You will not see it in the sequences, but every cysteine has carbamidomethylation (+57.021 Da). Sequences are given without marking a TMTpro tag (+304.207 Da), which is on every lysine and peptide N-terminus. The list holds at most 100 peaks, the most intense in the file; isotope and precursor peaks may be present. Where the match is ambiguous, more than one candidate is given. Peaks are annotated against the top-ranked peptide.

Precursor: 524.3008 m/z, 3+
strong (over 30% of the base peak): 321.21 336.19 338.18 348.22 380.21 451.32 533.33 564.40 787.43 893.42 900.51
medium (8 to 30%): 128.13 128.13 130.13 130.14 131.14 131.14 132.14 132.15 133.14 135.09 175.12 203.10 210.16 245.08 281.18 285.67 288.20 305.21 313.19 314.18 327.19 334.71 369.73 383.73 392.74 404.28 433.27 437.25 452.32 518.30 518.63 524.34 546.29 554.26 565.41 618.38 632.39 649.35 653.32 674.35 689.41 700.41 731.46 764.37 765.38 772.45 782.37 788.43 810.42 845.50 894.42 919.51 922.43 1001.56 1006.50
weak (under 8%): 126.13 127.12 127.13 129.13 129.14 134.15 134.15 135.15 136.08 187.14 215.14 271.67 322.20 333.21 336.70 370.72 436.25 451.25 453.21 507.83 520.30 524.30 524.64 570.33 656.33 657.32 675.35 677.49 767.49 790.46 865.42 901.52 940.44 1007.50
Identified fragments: 175.12: y1, 288.20: y2, 546.29: y4, 674.35: y5, 787.43: y6, 900.51: y7, 1001.56: y8, 380.21: y9^3+, 433.27: b1, 570.33: b2, 285.67: b2^2+, 336.19: b3^2+, 392.74: b4^2+, 656.33: y5-18, 657.32: y5-17, 327.19: b3-18^2+, 383.73: b4-18^2+, 518.30: prec-18^3+, 524.30: prec^3+, 305.21: intact tag, 126.13: tag reporter, 127.12: tag reporter, 127.13: tag reporter, 128.13: tag reporter, 128.13: tag reporter, 129.13: tag reporter, 129.14: tag reporter, 130.13: tag reporter, 130.14: tag reporter, 131.14: tag reporter, 131.14: tag reporter, 132.14: tag reporter, 132.15: tag reporter, 133.14: tag reporter, 134.15: tag reporter, 134.15: tag reporter, 135.15: tag reporter, 336.70: b3^2+ M+1, 518.63: prec-18^3+ M+1, 675.35: y5 M+1, 788.43: y6 M+1, 901.52: y7 M+1
Top hit: QHTLLQEELR
Confidence: 0.99
Elemental formula: C62[13C]7H116N18[15N]2O21 | Monoisotopic mass: 1569.8799 Da | Precursor mass error: +0.4 ppm | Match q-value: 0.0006 | Protein match: Rho guanine nucleotide exchange factor 2 (Arhgef2, Q60875) | Residues: 809-818 | Observed mass: 1569.881 Da | Order not shown by the fragments: none

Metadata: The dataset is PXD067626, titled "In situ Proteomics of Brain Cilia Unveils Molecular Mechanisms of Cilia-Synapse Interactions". The sample was prepared from Mus musculus. The sample: extract: streptavidin-enriched biotinylated proteins; fraction: fraction 3. Digestion enzyme: trypsin. Fragmentation method: HCD.